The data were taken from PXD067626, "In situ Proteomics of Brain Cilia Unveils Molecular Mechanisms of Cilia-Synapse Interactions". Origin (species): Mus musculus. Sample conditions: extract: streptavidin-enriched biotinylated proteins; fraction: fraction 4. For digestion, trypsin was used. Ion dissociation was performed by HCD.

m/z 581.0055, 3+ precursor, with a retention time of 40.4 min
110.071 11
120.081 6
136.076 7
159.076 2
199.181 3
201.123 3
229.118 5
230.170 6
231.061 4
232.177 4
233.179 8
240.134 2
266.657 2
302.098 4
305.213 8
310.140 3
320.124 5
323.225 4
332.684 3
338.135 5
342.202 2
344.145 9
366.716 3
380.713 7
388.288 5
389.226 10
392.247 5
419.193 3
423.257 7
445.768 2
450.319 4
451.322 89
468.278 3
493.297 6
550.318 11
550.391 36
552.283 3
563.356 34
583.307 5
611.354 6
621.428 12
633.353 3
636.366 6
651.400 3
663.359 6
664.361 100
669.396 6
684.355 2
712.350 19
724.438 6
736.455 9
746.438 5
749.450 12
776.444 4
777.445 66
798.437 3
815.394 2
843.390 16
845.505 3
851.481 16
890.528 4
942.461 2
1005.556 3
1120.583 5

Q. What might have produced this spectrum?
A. {"(+304.21)-STGNLLDDAVK(+304.21)": "confident, 99%"}

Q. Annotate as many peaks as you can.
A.
m/z 664.36: b(4)
m/z 451.32: y(1)
m/z 777.45: b(5)
m/z 550.39: y(2)
m/z 851.48: y(5)
m/z 749.45: a(5)
m/z 621.43: y(3)
m/z 550.32: b(3)
m/z 344.15: internal LDD
m/z 736.46: y(4)
m/z 305.21: tag ion
m/z 493.30: b(2)
m/z 636.37: a(4)
m/z 1120.58: b(8)
m/z 392.25: b(1)
m/z 229.12: internal LD
m/z 302.10: internal DDA
m/z 231.06: internal DD
m/z 890.53: b(6)
m/z 1005.56: b(7)
m/z 201.12: internal LD-28
m/z 159.08: internal TG
m/z 342.20: internal LLD

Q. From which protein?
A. Growth arrest-specific protein 2 (Gas2, P11862), residues 198 to 208.

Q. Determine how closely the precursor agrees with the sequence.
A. Theoretical m/z = 581.0044, thus error = +1.8 ppm.